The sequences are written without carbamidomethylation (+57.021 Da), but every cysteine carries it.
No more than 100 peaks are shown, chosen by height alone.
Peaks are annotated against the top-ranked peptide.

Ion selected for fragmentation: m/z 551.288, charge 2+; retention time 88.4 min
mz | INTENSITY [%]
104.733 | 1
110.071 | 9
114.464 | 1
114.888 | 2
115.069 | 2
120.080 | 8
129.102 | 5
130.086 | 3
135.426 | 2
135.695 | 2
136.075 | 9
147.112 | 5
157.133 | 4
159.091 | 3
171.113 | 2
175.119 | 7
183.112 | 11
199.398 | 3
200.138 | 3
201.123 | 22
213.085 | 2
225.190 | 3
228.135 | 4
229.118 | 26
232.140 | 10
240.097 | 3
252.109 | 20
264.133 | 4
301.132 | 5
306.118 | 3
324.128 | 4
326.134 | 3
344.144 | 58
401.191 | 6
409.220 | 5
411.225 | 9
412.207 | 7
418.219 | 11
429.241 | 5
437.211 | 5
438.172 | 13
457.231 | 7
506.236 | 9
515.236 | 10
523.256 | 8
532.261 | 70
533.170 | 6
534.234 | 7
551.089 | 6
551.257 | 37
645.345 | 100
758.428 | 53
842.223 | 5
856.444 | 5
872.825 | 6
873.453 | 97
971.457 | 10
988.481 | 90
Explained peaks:
mz,ion
175.12,y1 +R
232.14,y2 +G
418.22,y3 +W
532.26,y4 +N
645.35,y5 +I
758.43,y6 +I
873.45,y7 +D
988.48,y8 +D
229.12,b2 +LD
344.14,b3 +D
457.23,b4 +I
401.19,y3-NH3
515.24,y4-NH3
971.46,y8-NH3
326.13,b3-H2O
201.12,a2
200.14,internal IN-CO
228.14,internal IN
159.09,immonium W
Match: LDDIINWGR - confident
PTMs: none
Formula: C49H76N14O15
Share of listed intensity explained: 71%
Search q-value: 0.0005
Residues the ladder does not order: none

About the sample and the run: Sample details: organism: Lepyronia quadrangularis; material: spermatostyles (pooled from several males); extract: SDS-PAGE gel slice, in-gel tryptic digest; fraction: gel slice 4. Digestion protease: trypsin. MS instrument: Orbitrap Fusion Lumos.